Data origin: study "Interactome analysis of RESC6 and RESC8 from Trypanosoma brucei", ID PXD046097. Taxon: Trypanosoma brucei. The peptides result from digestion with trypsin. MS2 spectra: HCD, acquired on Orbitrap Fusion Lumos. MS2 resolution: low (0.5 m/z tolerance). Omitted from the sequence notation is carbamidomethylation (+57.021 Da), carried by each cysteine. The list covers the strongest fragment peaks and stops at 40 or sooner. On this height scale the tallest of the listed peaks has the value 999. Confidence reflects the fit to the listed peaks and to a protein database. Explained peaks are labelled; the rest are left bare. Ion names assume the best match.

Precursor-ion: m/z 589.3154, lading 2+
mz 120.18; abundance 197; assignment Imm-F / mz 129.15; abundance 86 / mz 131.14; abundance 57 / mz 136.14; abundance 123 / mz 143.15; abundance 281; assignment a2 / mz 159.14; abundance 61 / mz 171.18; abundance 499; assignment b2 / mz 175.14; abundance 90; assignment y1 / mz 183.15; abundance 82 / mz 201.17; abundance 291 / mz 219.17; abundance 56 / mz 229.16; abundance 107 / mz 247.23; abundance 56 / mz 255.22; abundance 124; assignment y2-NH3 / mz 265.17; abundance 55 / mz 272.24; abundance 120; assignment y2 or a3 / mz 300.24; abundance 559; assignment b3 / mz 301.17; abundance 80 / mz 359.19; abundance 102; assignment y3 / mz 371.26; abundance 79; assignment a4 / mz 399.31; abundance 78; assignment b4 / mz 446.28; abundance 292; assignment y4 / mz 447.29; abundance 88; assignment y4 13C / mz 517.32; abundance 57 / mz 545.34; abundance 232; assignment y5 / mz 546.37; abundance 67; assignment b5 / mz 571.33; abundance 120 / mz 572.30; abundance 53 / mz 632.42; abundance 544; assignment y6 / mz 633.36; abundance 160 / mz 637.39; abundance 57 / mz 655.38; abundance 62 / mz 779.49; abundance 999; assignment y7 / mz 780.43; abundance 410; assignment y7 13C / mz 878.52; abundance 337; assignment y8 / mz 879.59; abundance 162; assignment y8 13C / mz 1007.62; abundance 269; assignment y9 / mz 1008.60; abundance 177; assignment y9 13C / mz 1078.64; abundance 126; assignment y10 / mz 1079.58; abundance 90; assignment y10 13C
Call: VAEVFSVSSPR
Assignment confidence: secure
Modified residues: none | Elemental formula: C52H84N14O17 | Monoisotopic mass: 1176.6139 Da | Matched intensity: 79% | Bonds covered: 9 of 10 | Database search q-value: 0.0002 | Protein: Uncharacterized protein (Tb10.70.3940, Q38BP8) | Position in protein: 1182-1192 | Taxon: Trypanosoma brucei | Observed mass: 1176.616 Da | Residues the ladder does not order: S9-P10